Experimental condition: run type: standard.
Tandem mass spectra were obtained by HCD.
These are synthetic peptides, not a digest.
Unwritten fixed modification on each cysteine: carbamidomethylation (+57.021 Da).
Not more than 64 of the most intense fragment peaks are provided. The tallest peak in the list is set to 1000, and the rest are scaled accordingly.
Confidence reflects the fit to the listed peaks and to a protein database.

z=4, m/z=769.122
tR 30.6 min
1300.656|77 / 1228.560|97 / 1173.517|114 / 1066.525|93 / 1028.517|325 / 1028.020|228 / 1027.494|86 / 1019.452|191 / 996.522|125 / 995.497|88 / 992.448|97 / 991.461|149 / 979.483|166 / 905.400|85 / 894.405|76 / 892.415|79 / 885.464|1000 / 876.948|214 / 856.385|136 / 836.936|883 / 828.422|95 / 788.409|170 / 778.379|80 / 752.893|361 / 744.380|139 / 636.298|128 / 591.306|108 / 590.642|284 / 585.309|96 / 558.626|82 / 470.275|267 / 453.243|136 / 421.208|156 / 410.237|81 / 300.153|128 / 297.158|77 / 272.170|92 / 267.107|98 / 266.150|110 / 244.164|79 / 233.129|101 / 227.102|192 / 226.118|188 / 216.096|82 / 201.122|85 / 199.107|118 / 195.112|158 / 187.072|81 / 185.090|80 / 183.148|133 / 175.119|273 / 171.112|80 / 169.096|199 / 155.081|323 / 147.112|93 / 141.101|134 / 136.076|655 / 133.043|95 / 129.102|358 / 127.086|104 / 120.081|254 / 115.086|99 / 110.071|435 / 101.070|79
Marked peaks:
  101.070 imm(Q)
  110.071 imm(H)
  127.086 int PG-CO
  136.076 imm(Y)
  141.101 int PA-CO
  155.081 int PG
  169.096 int PA
  171.112 int PT-CO
  175.119 y1
  195.112 b2
  199.107 int PT
  216.096 int SQ
  226.118 int PQ
  227.102 int PE
  266.150 int PPA
  297.158 int APQ
  300.153 y7^3
  421.208 b4
  453.243 y4-NH3
  470.275 y4
  590.642 y16^3
  636.298 b6
  744.380 y13-NH3^2
  752.893 y13^2
  788.409 y14^2
  828.422 y15-NH3^2
  836.936 y15^2
  856.385 b8
  876.948 y16-NH3^2
  885.464 y16^2
  979.483 y18^2
  995.497 y8
  1019.452 b9
  1028.020 y19^2
  1028.517 y19^2 13C
  1066.525 y9
  1173.517 b11
Proposed peptides:
1. PPPESQYGYPGMPPAPQGRAPYHQPPTR | firm, 99%
Intensity explained: 74% | Cleavages seen: 16 of 27 | Neutral mass: 3072.459 Da | Stretches of unproven order: P3-E4, S5-Q6, Y7-G8, P16-R19, Y22-Q24, P25-T27